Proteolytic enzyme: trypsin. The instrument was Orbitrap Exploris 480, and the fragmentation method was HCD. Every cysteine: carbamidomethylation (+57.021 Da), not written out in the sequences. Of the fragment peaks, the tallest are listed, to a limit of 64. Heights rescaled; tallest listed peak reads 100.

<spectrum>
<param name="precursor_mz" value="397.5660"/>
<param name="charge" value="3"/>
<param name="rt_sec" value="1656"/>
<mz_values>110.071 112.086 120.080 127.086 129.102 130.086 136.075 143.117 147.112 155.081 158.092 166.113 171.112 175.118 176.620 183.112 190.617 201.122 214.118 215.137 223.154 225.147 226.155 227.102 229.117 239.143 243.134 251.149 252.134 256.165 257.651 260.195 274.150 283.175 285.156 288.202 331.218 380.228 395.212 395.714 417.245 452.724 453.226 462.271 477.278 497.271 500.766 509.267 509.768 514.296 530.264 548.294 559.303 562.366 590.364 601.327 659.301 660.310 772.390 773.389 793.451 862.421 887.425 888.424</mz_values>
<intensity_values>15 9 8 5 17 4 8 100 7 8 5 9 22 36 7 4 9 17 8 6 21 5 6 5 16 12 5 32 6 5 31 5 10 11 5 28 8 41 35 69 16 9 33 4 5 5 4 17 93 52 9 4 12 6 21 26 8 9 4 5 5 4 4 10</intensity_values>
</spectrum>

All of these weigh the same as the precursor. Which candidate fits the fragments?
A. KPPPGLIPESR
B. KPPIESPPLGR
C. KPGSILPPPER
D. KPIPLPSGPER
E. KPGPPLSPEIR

E (KPGPPLSPEIR). b and y ions that find a matching peak: 6 for A, 3 for B, 3 for C, 2 for D and 13 for E.

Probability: 0.99
Interpreted peaks:
- imm. R-NH3, 112.086
- y1-NH3, 158.092
- y1, 175.118
- b4++, 190.617
- b2, 226.155
- b5++, 239.143
- internal PGP, 252.134
- y4++, 257.651
- b3, 283.175
- y2, 288.202
- b4, 380.228
- y3, 417.245
- internal PGPPL, 462.271
- b5, 477.278
- y4-NH3, 497.271
- y4, 514.296
- a6, 562.366
- b6, 590.364
- y5, 601.327
- y7-H2O, 793.451